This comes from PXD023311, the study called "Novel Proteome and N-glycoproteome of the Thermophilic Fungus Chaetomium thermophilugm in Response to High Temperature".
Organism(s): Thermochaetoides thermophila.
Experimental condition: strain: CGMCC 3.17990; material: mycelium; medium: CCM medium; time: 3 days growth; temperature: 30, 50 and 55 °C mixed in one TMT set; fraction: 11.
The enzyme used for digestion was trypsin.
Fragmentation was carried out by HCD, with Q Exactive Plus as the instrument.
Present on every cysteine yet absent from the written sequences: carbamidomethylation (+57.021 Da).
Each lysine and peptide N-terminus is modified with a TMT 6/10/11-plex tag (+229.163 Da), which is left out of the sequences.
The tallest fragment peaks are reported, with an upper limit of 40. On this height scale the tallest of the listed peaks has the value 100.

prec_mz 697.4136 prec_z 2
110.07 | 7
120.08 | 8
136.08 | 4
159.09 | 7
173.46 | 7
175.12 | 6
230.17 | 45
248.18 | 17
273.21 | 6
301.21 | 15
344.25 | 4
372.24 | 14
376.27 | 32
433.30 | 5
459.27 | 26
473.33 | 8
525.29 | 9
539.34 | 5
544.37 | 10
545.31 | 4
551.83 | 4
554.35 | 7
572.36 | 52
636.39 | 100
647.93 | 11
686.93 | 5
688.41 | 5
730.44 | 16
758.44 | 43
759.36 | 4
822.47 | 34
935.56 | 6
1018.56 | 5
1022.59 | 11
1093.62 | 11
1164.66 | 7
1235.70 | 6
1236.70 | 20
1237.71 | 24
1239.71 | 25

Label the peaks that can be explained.
136.08 imm(Y); 159.09 imm(W); 230.17 tag ion; 273.21 a1; 301.21 b1; 344.25 a2; 372.24 b2; 376.27 y1; 459.27 b3; 539.34 y2; 544.37 a4; 554.35 b4-H2O; 572.36 b4; 636.39 y3; 688.41 parent-H2O^2; 730.44 a5; 758.44 b5; 822.47 y4; 935.56 y5; 1018.56 b7; 1022.59 y6; 1093.62 y7

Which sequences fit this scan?
AASLWPYK
How sure: 99%
Not ruled out: nothing close

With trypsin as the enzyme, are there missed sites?
It has none.

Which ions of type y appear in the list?
y1, y2, y3, y4, y5, y6 and y7.

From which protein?
FAD dependent oxidoreductase domain-containing protein (CTHT_0051260, G0SDC2, Chaetomium thermophilum), residues 215 to 222.